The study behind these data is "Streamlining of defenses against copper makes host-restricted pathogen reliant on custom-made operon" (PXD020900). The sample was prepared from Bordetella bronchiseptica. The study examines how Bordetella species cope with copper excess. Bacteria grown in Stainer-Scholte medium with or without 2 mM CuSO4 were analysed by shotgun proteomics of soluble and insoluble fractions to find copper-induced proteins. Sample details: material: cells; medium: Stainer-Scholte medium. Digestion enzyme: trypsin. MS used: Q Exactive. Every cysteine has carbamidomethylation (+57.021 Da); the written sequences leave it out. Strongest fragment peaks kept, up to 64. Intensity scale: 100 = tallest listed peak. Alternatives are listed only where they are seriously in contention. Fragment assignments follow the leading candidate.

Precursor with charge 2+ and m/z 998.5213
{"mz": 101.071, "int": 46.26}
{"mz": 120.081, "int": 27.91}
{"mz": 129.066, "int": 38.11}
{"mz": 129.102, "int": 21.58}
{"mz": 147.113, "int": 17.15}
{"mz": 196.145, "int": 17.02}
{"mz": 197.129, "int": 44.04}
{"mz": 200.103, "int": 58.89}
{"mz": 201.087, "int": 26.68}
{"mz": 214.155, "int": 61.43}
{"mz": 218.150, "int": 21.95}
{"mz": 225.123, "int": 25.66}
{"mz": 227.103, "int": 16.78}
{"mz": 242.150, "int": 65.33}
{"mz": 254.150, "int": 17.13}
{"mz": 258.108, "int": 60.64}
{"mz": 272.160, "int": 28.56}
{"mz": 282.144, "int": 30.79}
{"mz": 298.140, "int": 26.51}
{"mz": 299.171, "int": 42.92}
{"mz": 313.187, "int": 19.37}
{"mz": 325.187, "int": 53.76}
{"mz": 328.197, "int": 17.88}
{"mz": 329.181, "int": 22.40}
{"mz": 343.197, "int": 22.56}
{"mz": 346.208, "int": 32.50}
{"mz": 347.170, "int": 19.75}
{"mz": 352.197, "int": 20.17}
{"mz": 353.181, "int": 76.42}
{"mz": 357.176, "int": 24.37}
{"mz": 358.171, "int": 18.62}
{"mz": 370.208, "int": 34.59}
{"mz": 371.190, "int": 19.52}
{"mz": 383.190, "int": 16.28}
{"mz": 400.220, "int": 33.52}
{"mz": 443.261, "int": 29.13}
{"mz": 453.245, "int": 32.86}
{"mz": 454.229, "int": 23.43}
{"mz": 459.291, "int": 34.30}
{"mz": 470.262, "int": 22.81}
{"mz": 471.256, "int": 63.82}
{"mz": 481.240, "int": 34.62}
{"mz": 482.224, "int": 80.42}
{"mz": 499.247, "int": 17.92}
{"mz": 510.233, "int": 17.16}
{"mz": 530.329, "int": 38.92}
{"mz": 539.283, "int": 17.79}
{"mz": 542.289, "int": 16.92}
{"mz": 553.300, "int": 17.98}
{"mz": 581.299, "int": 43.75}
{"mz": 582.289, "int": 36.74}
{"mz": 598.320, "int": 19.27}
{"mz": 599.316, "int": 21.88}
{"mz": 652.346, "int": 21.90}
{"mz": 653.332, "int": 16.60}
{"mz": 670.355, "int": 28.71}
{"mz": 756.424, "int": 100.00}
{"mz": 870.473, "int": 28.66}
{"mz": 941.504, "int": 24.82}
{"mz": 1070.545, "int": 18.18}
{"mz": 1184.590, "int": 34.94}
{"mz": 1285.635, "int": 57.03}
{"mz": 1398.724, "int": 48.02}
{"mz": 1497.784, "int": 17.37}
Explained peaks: 101.071 = a1, 129.066 = int(GA), 129.102 = y1-H2O, 147.113 = y1, 200.103 = int(QA), 201.087 = int(AE), 214.155 = a2, 218.150 = y2, 225.123 = b2-NH3, 227.103 = int(PE), 242.150 = b2, 258.108 = int(GAE), 282.144 = b3-NH3, 298.140 = int(PEA), 299.171 = b3, 313.187 = int(ALQ), 328.197 = y3-H2O, 329.181 = y3-NH3, 346.208 = y3, 352.197 = b4-H2O, 353.181 = b4-NH3, 357.176 = int(GAEV), 370.208 = b4, 371.190 = int(LGAE), 459.291 = y4, 471.256 = y9^2, 481.240 = b5-H2O, 482.224 = b5-NH3, 499.247 = b5, 530.329 = y5, 539.283 = int(PEALQ), 581.299 = b6-NH3, 598.320 = b6, 756.424 = y7, 870.473 = y8, 941.504 = y9, 1070.545 = y10, 1184.590 = y11, 1285.635 = y12, 1398.724 = y13, 1497.784 = y14
Best match: QLGAEVLTNEANPEALQAK
Est. probability: 99%
Competing matches: none close
Molecular formula: C85H142N24O31
Mass error: +0.4 ppm
Bonds covered: 16 of 18
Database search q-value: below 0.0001
Protein: Tripartite tricarboxylate transporter family receptor (L490_3794, A0ABR4RB56)
Location: 287-305
Measured neutral mass: 1995.028 Da